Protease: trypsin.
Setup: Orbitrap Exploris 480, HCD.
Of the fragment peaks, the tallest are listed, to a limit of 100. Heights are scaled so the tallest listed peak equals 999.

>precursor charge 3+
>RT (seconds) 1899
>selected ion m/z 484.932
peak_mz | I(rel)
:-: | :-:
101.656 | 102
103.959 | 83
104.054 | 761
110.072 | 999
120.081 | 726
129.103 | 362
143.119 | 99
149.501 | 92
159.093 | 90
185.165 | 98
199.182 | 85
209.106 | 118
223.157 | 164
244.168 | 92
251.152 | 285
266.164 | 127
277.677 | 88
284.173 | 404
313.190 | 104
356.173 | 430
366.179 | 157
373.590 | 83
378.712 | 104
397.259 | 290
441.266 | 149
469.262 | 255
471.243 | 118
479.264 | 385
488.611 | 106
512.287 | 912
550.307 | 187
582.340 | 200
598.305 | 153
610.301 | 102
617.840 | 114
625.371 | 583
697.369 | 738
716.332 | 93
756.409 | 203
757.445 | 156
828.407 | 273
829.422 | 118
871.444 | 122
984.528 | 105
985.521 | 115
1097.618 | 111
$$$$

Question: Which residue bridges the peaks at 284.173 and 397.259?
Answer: The step is 113.086; leucine or isoleucine (L/I) has residue mass 113.084 and matches it.

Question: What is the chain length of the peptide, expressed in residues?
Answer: 12 amino acid residues.

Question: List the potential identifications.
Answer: FAHLLDMLDLHK
Match probability: 99%

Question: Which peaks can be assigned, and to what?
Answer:
  104.05 imm(M)
  110.07 imm(H)
  120.08 imm(F)
  129.10 y1-18
  209.11 AH internal
  223.16 HL-28 internal
  251.15 HL internal
  266.16 y2-18
  284.17 y2
  313.19 y5(2+)
  356.17 b3
  366.18 DLH internal
  378.71 y6(2+)
  397.26 y3
  441.27 a4
  469.26 b4
  471.24 b8(2+)
  479.26 p-17(3+)
  512.29 y4
  582.34 b5
  617.84 y10(2+)
  625.37 y5
  697.37 b6
  756.41 y6
  828.41 b7
  871.44 y7
  984.53 y8
  1097.62 y9